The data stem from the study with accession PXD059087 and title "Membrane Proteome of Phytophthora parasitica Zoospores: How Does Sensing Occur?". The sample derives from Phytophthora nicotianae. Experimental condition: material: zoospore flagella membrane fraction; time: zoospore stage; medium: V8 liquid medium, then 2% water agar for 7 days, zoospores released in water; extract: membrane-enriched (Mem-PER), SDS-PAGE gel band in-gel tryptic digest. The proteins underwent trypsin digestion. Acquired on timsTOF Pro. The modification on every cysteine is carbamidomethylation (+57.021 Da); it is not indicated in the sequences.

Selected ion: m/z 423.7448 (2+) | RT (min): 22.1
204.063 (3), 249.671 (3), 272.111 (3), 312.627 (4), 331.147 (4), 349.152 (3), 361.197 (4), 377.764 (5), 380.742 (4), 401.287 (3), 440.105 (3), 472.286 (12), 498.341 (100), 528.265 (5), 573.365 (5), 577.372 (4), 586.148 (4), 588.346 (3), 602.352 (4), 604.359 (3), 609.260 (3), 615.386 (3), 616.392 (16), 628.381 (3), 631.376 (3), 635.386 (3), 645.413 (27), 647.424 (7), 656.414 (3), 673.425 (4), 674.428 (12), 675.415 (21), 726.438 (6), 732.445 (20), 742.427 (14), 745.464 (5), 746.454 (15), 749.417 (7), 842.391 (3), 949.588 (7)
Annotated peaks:
401.29 y3
498.34 y4
249.67 y4 2+
645.41 y5
732.45 y6
349.15 b3
628.38 y5-NH3
Best hit: NSFPIIR
Probability: 95%
Competing matches: none found
Modified residues: none; Formula: C39H63N11O10; Intensity explained: 44%; Order not shown by the fragments: I5-R7